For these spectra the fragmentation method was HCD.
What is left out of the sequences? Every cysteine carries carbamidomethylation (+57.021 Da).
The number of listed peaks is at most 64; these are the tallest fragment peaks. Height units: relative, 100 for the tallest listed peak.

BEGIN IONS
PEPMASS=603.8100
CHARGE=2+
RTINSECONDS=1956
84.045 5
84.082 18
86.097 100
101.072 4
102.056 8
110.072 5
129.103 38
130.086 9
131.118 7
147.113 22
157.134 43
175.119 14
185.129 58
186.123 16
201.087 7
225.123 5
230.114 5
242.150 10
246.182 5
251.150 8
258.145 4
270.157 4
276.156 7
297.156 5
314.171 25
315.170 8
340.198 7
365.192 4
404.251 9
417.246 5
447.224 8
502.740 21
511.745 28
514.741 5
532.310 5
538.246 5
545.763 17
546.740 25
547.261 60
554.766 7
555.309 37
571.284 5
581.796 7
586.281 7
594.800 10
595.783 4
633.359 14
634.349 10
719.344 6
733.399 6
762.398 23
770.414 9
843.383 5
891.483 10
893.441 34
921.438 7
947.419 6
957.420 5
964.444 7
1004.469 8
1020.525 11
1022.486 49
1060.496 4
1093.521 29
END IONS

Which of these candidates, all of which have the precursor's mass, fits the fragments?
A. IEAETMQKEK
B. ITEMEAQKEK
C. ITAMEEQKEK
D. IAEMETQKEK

The answer is IAEMETQKEK, option D. Matched b and y ions: 10 for A, 7 for B, 8 for C and 15 for D.

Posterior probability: 99%
Fragment annotation:
  84.05 imm. E-H2O
  84.08 imm. K-NH3
  86.10 imm. L/I
  101.07 imm. Q
  102.06 imm. E
  129.10 y1-H2O
  130.09 y1-NH3
  147.11 y1
  157.13 a2
  185.13 b2
  201.09 int(AE)
  230.11 int(TQ)
  258.15 y2-H2O
  276.16 y2
  314.17 b3
  404.25 y3
  447.22 y7++
  502.74 y8-H2O++
  511.75 y8++
  532.31 y4
  547.26 y9++
  594.80 parent-H2O++
  633.36 y5
  762.40 y6
  893.44 y7
  1004.47 y8-H2O
  1022.49 y8
  1060.50 b9
  1093.52 y9